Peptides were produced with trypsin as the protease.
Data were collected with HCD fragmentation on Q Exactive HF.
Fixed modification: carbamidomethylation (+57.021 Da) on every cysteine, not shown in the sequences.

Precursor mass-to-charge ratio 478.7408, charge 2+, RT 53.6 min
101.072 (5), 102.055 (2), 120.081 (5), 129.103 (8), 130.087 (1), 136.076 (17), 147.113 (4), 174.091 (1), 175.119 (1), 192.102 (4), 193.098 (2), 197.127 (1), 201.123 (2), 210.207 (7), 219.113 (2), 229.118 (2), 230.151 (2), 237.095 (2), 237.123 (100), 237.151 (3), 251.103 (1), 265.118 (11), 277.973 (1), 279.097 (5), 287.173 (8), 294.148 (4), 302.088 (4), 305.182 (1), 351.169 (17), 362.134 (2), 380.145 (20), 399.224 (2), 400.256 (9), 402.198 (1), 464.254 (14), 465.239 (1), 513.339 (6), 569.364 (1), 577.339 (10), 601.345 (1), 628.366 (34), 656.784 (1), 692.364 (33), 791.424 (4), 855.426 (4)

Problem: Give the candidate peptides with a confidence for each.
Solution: TYDIIGM[Oxidation]K
Reliability: almost certain, 99%

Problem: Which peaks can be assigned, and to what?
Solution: 147.11: y1, 294.15: y2, 351.17: y3, 464.25: y4, 577.34: y5, 692.36: y6, 855.43: y7, 265.12: b2, 380.15: b3, 129.10: y1-H2O, 130.09: y1-NH3, 230.15: y2-CH4SO, 287.17: y3-CH4SO, 400.26: y4-CH4SO, 513.34: y5-CH4SO, 628.37: y6-CH4SO, 362.13: b3-H2O, 237.12: a2, 201.12: int(DI-CO), 229.12: int(DI), 251.10: int(YD-CO), 279.10: int(YD), 399.22: int(DIIG), 136.08: imm(Y)

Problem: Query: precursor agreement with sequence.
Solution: The mass error is -1.5 ppm, as the calculated m/z is 478.7415.